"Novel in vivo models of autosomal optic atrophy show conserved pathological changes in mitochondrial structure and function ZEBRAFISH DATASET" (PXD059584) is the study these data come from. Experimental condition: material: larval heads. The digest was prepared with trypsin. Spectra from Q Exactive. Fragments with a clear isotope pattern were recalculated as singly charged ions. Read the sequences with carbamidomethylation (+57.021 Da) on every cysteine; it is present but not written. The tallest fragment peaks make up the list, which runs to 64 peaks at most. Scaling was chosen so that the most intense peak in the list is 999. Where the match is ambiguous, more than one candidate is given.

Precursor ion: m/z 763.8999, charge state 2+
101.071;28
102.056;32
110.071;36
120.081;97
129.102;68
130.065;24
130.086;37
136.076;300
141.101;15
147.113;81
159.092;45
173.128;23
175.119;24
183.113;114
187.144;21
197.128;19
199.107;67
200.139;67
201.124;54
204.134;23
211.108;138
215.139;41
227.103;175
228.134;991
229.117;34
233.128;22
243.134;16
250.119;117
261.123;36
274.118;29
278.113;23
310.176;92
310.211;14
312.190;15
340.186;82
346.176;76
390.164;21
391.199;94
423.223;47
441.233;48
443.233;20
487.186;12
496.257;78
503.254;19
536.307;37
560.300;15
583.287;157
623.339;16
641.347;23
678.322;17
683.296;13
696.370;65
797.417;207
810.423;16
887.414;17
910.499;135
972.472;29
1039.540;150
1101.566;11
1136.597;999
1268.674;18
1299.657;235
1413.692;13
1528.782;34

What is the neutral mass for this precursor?
1525.785 Da. Working: subtract the proton mass 1.00728 from the m/z, then multiply by 2.

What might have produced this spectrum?
INYPEITLSWYK - confident, 99%

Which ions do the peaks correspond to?
147.113 [y1], 310.176 [y2], 496.257 [y3], 583.287 [y4], 696.370 [y5], 797.417 [y6], 910.499 [y7], 1039.540 [y8], 1136.597 [y9], 1299.657 [y10], 1413.692 [y11], 228.134 [b2], 391.199 [b3], 129.102 [y1-H2O], 130.086 [y1-NH3], 211.108 [b2-NH3], 200.139 [a2], 173.128 [int. LS-CO], 183.113 [int. LS-H2O], 187.144 [int. IT-CO], 197.128 [int. IT-H2O], 199.107 [int. PE-CO], 201.124 [int. LS], 215.139 [int. IT], 227.103 [int. PE], 233.128 [int. YP-CO], 243.134 [int. EI], 250.119 [int. NY-CO], 261.123 [int. YP], 274.118 [int. SW], 278.113 [int. NY], 340.186 [int. PEI], 390.164 [int. YPE], 441.233 [int. PEIT], 641.347 [int. PEITLS], 102.056 [immonium E], 136.076 [immonium Y], 159.092 [immonium W]

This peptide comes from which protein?
Titin isoform X1 (ttn.2, A0AC58GHF7), residues 7898 to 7909.

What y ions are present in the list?
y1, y2, y3, y4, y5, y6, y7, y8, y9, y10 and y11.